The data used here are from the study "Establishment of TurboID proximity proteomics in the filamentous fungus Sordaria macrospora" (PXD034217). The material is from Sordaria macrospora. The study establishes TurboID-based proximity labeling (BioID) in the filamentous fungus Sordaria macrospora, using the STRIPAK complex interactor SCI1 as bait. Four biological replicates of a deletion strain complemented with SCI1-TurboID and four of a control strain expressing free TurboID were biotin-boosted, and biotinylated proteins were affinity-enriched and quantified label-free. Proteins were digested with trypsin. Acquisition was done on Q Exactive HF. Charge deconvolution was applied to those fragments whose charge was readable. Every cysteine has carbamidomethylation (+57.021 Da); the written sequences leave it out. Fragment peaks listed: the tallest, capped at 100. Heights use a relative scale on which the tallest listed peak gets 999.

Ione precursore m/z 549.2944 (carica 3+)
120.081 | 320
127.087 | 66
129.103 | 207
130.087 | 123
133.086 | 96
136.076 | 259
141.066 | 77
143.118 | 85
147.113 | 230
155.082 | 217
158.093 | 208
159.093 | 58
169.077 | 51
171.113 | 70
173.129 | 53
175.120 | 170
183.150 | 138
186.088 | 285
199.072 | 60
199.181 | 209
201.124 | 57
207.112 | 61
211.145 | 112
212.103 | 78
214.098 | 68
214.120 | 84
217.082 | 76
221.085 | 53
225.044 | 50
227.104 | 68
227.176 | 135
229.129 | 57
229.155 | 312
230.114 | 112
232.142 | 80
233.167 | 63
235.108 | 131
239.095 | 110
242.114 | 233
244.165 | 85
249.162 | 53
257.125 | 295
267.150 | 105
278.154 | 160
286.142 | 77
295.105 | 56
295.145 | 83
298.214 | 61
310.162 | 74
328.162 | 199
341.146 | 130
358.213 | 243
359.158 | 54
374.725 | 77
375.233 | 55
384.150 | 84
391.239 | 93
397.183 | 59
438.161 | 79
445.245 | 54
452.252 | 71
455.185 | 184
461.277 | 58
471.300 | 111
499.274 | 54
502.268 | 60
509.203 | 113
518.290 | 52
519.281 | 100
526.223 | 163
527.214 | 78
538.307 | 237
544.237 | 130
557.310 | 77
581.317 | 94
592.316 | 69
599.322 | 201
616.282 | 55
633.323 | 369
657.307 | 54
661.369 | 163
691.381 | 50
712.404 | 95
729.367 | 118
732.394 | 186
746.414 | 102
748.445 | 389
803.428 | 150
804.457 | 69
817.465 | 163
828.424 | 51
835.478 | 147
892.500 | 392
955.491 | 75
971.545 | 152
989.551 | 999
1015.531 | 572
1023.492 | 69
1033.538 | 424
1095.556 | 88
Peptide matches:
1. NAAASEIPGSPIFIMK - 0.99
Calculated monoisotopic mass: 1644.8545 Da | Share of listed intensity explained: 46% | Bonds covered: 12 of 15 | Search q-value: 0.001 | Taxon: Sordaria macrospora | Measured neutral mass: 1644.861 Da
Peak identities: 120.081 -> immonium F; 129.103 -> y1-H2O; 130.087 -> y1-NH3; 147.113 -> y1; 158.093 -> a2; 186.088 -> b2; 212.103 -> AAS-H2O internal; 214.120 -> AAA internal; 229.129 -> a3; 230.114 -> AAS internal; 242.114 -> PGS internal; 257.125 -> b3; 278.154 -> y2; 328.162 -> b4; 358.213 -> PIF internal; 359.158 -> AASE internal; 374.725 -> y6 2+; 391.239 -> y3; 397.183 -> b5-H2O; 445.245 -> SPIF internal; 452.252 -> PGSPI internal; 471.300 -> PIFI internal; 526.223 -> b6-H2O; 527.214 -> b6-NH3; 538.307 -> y4; 544.237 -> b6; 599.322 -> PGSPIF internal; 748.445 -> y6; 817.465 -> y7-H2O; 835.478 -> y7; 892.500 -> y8; 971.545 -> y9-H2O; 989.551 -> y9